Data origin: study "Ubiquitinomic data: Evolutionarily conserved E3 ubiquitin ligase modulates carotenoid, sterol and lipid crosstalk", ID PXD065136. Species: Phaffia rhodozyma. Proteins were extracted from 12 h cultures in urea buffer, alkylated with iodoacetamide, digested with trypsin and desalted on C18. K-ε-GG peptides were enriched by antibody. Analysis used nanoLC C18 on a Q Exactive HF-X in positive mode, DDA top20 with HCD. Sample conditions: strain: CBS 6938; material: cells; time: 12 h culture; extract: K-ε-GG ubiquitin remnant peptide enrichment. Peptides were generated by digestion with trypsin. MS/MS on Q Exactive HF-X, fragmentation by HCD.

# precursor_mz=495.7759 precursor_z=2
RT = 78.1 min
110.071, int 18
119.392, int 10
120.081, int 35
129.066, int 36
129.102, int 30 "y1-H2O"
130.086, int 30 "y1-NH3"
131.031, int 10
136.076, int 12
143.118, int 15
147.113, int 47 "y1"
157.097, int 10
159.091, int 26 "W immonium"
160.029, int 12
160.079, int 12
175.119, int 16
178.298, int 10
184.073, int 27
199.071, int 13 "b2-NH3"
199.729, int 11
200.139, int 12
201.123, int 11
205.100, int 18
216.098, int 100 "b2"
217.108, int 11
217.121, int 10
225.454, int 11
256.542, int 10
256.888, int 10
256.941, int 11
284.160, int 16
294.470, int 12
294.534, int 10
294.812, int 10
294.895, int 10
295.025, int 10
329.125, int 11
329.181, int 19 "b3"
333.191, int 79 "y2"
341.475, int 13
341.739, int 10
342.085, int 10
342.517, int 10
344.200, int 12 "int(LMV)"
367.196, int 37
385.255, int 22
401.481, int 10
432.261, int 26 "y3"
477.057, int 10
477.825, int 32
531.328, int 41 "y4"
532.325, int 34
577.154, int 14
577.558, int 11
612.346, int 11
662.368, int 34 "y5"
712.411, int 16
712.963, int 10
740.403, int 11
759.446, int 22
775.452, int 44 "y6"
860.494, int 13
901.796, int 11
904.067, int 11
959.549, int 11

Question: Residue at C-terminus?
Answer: Lysine, i.e. K.

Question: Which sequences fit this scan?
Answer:
* TNLMVVWK (99%)